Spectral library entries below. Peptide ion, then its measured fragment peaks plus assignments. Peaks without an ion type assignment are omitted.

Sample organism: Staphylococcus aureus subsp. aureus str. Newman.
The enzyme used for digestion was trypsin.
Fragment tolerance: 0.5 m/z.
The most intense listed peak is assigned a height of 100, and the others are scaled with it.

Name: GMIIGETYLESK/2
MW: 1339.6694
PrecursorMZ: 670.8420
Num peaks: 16
302.1 19 b3
363.3 9 y3
415.3 8 b4
472.3 20 b5
476.3 10 y4
577.1 19 y10^2
639.5 12 y5
642.4 16 y11^2
661.7 100 parent-18^2
740.3 21 y6
741.4 8 y6 iso1
869.6 30 y7
926.5 97 y8
978.7 14 b9
1039.7 43 y9
1107.6 15 b10
Match confidence: very strong, 99%

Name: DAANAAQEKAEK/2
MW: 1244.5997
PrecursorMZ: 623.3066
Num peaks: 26
187.1 5 b2
240.2 5 b3-18
276.1 4 y2
347.1 9 y3
372.1 4 b4
426.2 9 b5-17
443.1 15 b5
475.2 13 y4
494.8 29 y9^2
530.4 42 y10^2
565.7 26 y11^2
587.4 18 y5-17
614.0 100 parent-18^2
715.5 6 y6-17
732.5 10 y6
803.5 48 y7
804.5 11 y7 iso1
874.5 22 y8
875.5 11 y8 iso1
899.6 6 b9
988.6 15 y9
989.6 6 y9 iso1
1042.6 5 y10-17
1059.7 8 y10
1099.6 10 b11
1100.6 5 b11 iso1
Match confidence: very strong, 99%

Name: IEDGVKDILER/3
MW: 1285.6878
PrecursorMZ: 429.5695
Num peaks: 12
215.2 10 a2
243.1 10 b2
304.2 2 y2
358.2 3 b3
417.3 10 y3
465.4 12 y8^2
513.9 6 y9-18^2
522.9 100 y9^2
578.4 13 y10-18^2
587.4 73 y10^2
645.4 4 y5
757.5 2 b7
Match confidence: very strong, 99%